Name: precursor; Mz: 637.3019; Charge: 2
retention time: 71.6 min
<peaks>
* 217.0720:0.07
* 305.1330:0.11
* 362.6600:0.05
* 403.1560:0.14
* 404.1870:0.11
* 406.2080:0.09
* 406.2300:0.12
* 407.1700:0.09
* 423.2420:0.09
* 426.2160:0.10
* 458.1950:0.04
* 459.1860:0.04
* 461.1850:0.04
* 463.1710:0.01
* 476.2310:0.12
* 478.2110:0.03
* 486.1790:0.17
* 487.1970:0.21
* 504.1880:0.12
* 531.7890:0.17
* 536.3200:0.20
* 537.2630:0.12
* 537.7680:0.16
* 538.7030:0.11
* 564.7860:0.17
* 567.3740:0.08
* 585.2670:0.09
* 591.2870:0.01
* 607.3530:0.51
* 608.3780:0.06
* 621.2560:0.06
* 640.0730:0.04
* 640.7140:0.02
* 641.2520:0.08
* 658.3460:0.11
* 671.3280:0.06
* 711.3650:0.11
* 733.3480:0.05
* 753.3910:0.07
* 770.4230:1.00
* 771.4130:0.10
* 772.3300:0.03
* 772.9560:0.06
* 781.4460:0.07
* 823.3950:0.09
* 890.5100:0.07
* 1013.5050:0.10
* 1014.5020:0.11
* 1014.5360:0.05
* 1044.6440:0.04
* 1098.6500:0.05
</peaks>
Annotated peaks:
423.24: y3+
536.32: y4+
607.35: y5+
770.42: y6+
1013.51: y8+
504.19: b4+
406.21: y3-NH3+
753.39: y6-NH3+
486.18: b4-H2O+
407.17: int GWY
478.21: int GWYA
1014.50: y8+ isotope
Potential peptides:
1) EMGWYALFTR [99%]
Formula: C60H84N14O15S
Calculated mass: 1272.5961 Da
Precursor mass error: -5.4 ppm
Matched intensity: 45%
Backbone bonds with an ion: 5 of 9
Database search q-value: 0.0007
Measured neutral mass: 1272.589 Da
Order taken from the database: E1-M2, G3-W4, F8-R10

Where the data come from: Source species: Chlamydomonas reinhardtii. Conditions of this sample: material: purified mitochondria; extract: immunoprecipitation eluate. Protease used: trypsin. Instrument: Q Exactive.